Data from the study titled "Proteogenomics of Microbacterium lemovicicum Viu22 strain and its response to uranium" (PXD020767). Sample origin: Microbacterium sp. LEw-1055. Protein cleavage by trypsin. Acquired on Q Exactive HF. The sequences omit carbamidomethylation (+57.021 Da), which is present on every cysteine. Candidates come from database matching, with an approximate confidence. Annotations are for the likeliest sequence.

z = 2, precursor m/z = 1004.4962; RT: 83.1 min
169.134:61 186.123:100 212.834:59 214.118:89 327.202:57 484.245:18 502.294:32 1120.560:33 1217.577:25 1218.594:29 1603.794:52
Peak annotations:
* 502.29 = y5
* 1217.58 = y13
* 214.12 = b2 +NV
* 327.20 = b3 +L
* 186.12 = a2
Sequences that fit:
1) NVLMGYLGVDSNAGDQAGVK: tentative, 60%
Precursor neutral mass: 2006.978 Da